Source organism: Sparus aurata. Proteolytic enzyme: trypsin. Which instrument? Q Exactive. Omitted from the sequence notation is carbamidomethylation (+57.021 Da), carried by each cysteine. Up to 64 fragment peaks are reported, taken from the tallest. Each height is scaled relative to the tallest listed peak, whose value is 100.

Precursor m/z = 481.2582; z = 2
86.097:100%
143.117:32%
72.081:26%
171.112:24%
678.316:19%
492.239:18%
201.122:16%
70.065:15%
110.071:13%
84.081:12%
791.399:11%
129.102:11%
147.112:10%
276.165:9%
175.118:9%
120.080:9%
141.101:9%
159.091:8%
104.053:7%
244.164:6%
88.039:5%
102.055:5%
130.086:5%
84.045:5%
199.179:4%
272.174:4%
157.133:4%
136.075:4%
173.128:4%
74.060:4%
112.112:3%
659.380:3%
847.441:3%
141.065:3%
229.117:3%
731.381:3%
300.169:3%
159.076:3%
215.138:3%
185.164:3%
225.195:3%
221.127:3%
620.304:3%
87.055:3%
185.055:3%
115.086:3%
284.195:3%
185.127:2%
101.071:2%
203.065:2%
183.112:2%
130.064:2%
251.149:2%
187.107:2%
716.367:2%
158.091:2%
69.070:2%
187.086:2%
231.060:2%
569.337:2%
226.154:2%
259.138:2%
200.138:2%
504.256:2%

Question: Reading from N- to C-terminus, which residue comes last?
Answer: Arginine [R].

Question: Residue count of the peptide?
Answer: 8 residues.

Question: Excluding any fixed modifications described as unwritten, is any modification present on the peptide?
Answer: No, none.

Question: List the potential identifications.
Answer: AVLWSETR, confident

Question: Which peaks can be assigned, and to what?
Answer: immonium V at 72.081, immonium T at 74.060, immonium E-H2O at 84.045, immonium L/I at 86.097, immonium E at 102.055, a2 at 143.117, y1-NH3 at 158.091, immonium W at 159.091, b2 at 171.112, y1 at 175.118, y2-NH3 at 259.138, internal LW-CO at 272.174, y2 at 276.165, b3 at 284.195, internal LW at 300.169, y4 at 492.239, y5 at 678.316, y6 at 791.399

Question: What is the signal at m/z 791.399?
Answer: The signal at m/z 791.399 corresponds to y6, namely the last 6 residues (LWSETR), charge 1+.

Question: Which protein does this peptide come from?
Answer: Uncharacterized LOC115578787 (LOC115578787, A0A671VS94), residues 2423 to 2430.